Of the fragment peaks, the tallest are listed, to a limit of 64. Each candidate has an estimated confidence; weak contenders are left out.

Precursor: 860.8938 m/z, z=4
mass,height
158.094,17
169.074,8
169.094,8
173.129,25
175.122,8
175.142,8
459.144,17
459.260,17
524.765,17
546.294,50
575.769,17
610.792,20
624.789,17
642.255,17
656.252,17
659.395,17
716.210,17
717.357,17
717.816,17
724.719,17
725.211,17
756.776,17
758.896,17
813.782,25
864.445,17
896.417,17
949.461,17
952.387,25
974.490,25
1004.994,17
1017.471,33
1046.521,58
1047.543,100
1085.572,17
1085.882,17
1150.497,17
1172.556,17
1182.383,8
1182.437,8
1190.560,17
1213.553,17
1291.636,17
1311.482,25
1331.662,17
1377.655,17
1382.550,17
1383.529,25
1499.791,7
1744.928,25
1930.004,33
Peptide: MYEERNEDDEAENALDVKVSEGGSNLSVGQR, very likely, 90%
Error: +0.8 ppm | Matched intensity: 33% | Backbone bonds with an ion: 12 of 30 | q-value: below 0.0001 | Stretches of unproven order: M1-E7, A11-E12, N13-A14, L15-D16, V17-V19, S20-E21, G22-N25, V28-Q30
Fragment matches:
158.094 y1-NH3
175.122 y1
459.260 y4
546.294 y5
656.252 b10 2+
659.395 y6
758.896 y15 2+
864.445 y17-NH3 2+
952.387 b7
974.490 y10
1172.556 y12-H2O
1182.437 b9
1190.560 y12
1311.482 b10
1499.791 y15-NH3
1744.928 y17
1930.004 y19

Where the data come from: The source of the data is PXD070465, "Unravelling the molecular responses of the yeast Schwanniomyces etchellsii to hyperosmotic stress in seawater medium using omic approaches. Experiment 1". Experimental condition: organism: Schwanniomyces etchellsii; strain: CECT 11406; material: yeast cells. enzyme=trypsin. Spectrometer: TripleTOF 6600+.